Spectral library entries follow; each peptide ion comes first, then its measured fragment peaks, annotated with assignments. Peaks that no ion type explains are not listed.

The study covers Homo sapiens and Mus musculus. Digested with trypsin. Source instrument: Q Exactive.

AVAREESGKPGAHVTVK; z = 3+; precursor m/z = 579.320
• 129.102 — 100 [y1-H2O+]
• 130.086 — 18 [y1-NH3+]
• 143.117 — 26 [a2+]
• 147.112 — 23 [y1+]
• 171.113 — 7 [b2+]
• 186.123 — 16 [internal GK]
• 246.180 — 9 [y2+]
• 347.227 — 12 [y3+]
• 363.177 — 6 [b7-H2O++]
• 398.251 — 4 [b4+]
• 404.736 — 85 [y8++]
• 446.298 — 5 [y4+]
• 462.244 — 14 [internal PGAHV]
• 464.745 — 4 [b9++]
• 513.274 — 7 [b10++]
• 540.810 — 3 [y11++]
• 583.358 — 6 [y5+]
• 628.343 — 3 [a6+]
• 636.825 — 3 [b13-H2O++]
• 645.827 — 15 [b13++]
• 654.393 — 4 [y6+]
• 656.336 — 12 [b6+]
• 695.365 — 10 [b14++]
• 711.412 — 18 [y7+]
• 725.359 — 5 [b7-H2O+]
• 736.881 — 8 [b15-H2O++]
• 743.360 — 15 [b7+]
• 745.888 — 14 [b15++]
• 772.387 — 8 [a8+]
• 782.384 — 5 [b8-H2O+]
• 783.413 — 4 [y15++]
• 786.414 — 7 [b16-H2O++]
• 795.422 — 12 [b16++]
• 800.387 — 46 [b8+]
• 808.466 — 84 [y8+]
• 928.481 — 53 [b9+]
Probability: 0.99

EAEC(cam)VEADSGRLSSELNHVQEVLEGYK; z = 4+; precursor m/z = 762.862
• 312.118 — 26 [b3-H2O+]
• 330.126 — 9 [b3+]
• 367.196 — 21 [y3+]
• 389.148 — 8 [internal EC(cam)V]
• 472.148 — 19 [b4-H2O+]
• 496.238 — 8 [y4+]
• 601.313 — 17 [y10++]
• 609.323 — 7 [y5+]
• 715.700 — 22 [y19+++]
• 754.042 — 15 [y20+++]
• 754.378 — 22 [y20+++ iso1]
• 777.724 — 41 [y21+++]
• 820.738 — 100 [y22+++]
• 837.433 — 10 [y7+]
• 853.759 — 53 [y23+++]
• 907.104 — 36 [y24+++]
• 948.469 — 10 [y8-NH3+]
• 950.124 — 17 [y25+++]
• 965.490 — 40 [y8+]
• 1064.558 — 25 [y9+]
Probability: 0.99

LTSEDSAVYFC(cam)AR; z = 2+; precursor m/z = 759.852
• 136.076 — 4 [imm. Y]
• 171.076 — 9 [internal TS-H2O]
• 175.119 — 15 [y1+]
• 187.144 — 44 [a2+]
• 189.087 — 14 [internal TS]
• 197.128 — 19 [b2-H2O+]
• 199.070 — 4 [internal SE-H2O]
• 215.139 — 34 [b2+]
• 217.081 — 16 [internal SE]
• 246.156 — 7 [y2+]
• 256.092 — 4 [internal DSA-H2O]
• 258.144 — 3 [internal SAV]
• 274.101 — 4 [internal DSA]
• 284.160 — 20 [b3-H2O+]
• 314.097 — 8 [internal SED-H2O]
• 332.108 — 16 [internal SED]
• 389.159 — 3 [y3-NH3+]
• 406.186 — 21 [y3+]
• 413.201 — 5 [b4-H2O+]
• 433.157 — 8 [internal TSED]
• 536.226 — 5 [y4-NH3+]
• 546.239 — 4 [b5+]
• 553.254 — 36 [y4+]
• 686.297 — 4 [b7-H2O+]
• 704.307 — 4 [b7+]
• 716.317 — 100 [y5+]
• 815.384 — 68 [y6+]
• 886.421 — 38 [y7+]
• 973.454 — 55 [y8+]
• 1088.480 — 51 [y9+]
• 1217.523 — 21 [y10+]
• 1286.536 — 6 [y11-H2O+]
• 1304.554 — 67 [y11+]
• 1405.602 — 9 [y12+]
Probability: 0.99